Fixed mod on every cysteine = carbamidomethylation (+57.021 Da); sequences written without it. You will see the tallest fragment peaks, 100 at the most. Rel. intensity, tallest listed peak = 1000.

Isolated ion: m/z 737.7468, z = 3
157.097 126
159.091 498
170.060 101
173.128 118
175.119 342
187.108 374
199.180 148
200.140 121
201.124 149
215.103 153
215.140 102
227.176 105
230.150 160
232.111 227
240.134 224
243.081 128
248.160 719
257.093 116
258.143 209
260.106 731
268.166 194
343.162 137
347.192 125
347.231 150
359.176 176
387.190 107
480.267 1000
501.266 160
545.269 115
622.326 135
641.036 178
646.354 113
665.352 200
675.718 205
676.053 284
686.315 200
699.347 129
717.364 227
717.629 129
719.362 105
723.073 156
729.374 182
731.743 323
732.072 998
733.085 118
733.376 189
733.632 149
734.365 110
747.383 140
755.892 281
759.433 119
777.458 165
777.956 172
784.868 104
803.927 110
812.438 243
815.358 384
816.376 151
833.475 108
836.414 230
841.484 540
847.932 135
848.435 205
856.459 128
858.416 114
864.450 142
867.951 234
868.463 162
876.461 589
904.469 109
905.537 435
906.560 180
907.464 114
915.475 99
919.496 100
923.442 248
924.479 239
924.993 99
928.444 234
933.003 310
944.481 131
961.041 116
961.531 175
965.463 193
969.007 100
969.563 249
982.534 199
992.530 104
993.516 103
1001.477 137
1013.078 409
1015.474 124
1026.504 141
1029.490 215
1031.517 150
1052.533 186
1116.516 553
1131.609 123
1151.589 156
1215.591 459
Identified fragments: y2 +TK = 248.160, y3 +V = 347.231, y14²⁺ = 777.458, y15²⁺ +Q = 841.484, y16²⁺ +K = 905.537, y17²⁺ +Q = 969.563, y18²⁺ +S = 1013.078, y18³⁺ = 675.718, b12²⁺ = 699.347, b13²⁺ +L = 755.892, b14²⁺ +L = 812.438, b15²⁺ +Q = 876.461, b16²⁺ +L = 933.003, b17²⁺ +V = 982.534, y2-H2O = 230.150, y17-NH3²⁺ = 961.041, b13-NH3²⁺ = 747.383, b14-NH3²⁺ = 803.927, b15-NH3²⁺ = 867.951, b16-NH3²⁺ = 924.479, precursor-H2O³⁺ = 731.743, precursor-NH3³⁺ = 732.072, internal GSL-H2O = 240.134, internal GSL = 258.143, immonium W = 159.091, y18³⁺+i = 676.053, y14²⁺+i = 777.956
Call: WSQKQERPVNGSLLQLVTK, secure, 99%
Modified residues: none
Mass error: +0.6 ppm
Bonds covered: 11 of 18
From protein: Dihydropteridine reductase (100114241, A0A7M7G7Z3)
Position in protein: 210-228
Organism: Nasonia vitripennis
Order not shown by the fragments: E6-S12, T18-K19

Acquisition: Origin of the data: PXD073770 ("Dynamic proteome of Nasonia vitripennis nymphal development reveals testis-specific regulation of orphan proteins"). Organism: Nasonia vitripennis. Digestion enzyme: trypsin. Instrument | Q Exactive HF.